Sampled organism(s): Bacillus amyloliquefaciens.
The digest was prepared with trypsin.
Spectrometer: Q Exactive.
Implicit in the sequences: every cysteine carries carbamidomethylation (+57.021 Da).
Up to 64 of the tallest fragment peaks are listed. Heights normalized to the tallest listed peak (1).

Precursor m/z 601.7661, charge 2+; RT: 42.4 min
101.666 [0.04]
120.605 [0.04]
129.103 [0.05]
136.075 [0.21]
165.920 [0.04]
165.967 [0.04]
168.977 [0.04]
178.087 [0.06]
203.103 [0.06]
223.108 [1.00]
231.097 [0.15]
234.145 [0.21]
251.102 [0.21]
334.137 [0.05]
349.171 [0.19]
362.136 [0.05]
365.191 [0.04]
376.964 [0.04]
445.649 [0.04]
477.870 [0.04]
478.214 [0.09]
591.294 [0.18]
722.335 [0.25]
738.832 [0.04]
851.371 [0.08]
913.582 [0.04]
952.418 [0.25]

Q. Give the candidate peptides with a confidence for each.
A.
#1 SYTEMLEDSK | 0.99

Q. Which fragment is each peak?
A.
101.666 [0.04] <?>
120.605 [0.04] <?>
129.103 [0.05] <y1-H2O+>
136.075 [0.21] <imm(Y)>
165.920 [0.04] <?>
165.967 [0.04] <?>
168.977 [0.04] <?>
178.087 [0.06] <?>
203.103 [0.06] <internal TE-CO>
223.108 [1.00] <a2+>
231.097 [0.15] <internal TE>
234.145 [0.21] <y2+>
251.102 [0.21] <b2+>
334.137 [0.05] <b3-H2O+>
349.171 [0.19] <y3+>
362.136 [0.05] <internal TEM>
365.191 [0.04] <?>
376.964 [0.04] <?>
445.649 [0.04] <?>
477.870 [0.04] <?>
478.214 [0.09] <y4+>
591.294 [0.18] <y5+>
722.335 [0.25] <y6+>
738.832 [0.04] <?>
851.371 [0.08] <y7+>
913.582 [0.04] <?>
952.418 [0.25] <y8+>

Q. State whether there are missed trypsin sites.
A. No, none.

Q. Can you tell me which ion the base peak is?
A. m/z 223.108 is labelled a2+, which refers to the first 2 residues (SY), charge 1+, minus CO.

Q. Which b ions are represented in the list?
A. b2.

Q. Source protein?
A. UPF0145 protein PV946_11240 (PV946_11240, A0A9Q3LF27), residues 49 to 58 (not unique: other genes encoding it, 1).